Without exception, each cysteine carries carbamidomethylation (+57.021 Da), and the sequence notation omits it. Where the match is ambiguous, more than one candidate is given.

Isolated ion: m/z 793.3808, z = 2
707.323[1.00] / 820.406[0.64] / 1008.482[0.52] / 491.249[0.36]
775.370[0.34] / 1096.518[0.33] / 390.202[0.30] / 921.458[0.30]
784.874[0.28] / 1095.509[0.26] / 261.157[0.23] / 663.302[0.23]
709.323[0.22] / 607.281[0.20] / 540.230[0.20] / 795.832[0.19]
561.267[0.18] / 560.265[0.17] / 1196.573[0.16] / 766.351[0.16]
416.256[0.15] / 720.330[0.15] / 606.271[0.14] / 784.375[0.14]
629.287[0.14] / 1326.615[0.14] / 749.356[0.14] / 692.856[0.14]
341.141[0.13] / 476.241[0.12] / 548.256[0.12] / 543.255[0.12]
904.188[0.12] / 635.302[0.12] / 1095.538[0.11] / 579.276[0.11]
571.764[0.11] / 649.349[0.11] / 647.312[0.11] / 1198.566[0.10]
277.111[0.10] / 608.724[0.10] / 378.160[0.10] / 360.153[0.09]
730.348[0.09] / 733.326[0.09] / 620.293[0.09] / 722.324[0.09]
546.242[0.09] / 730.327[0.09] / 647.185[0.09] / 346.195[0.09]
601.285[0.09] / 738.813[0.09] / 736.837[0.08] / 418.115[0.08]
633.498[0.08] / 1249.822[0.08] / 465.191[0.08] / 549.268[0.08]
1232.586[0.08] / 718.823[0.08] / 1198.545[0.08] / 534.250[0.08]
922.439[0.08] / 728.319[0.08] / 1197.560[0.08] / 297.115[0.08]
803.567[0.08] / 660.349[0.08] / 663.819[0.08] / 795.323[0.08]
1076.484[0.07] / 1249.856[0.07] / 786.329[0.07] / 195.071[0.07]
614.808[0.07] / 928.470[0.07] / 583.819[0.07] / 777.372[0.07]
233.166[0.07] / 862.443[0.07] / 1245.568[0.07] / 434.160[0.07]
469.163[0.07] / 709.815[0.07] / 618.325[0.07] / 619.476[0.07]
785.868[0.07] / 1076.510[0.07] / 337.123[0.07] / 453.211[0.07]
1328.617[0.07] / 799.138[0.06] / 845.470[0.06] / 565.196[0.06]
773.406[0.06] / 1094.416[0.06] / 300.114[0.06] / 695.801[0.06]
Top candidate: LFETSSTLTDTQSR 0.99
Molecular formula: C66H108N18O27 | Matched intensity: 45% | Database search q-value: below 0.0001 | Measured neutral mass: 1584.747 Da
Fragment matches: 233.166 a2, 261.157 b2, 360.153 int FET-H2O, 378.160 int FET, 390.202 b3, 465.191 int FETS, 491.249 b4, 548.256 y10²⁺, 560.265 b5-H2O, 606.271 y5, 663.302 y12²⁺, 707.323 y6, 728.319 y13-NH3²⁺, 736.837 y13²⁺, 766.351 b7, 784.375 p-H2O²⁺, 784.874 p-NH3²⁺, 820.406 y7, 921.458 y8, 1008.482 y9, 1095.509 b10, 1095.538 y10, 1096.518 b10+i, 1196.573 b11

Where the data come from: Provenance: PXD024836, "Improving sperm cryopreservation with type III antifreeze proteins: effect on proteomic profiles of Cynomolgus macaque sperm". The sample: organism: Macaca fascicularis; material: sperm. Proteolytic enzyme: trypsin. Data were collected on timsTOF Pro.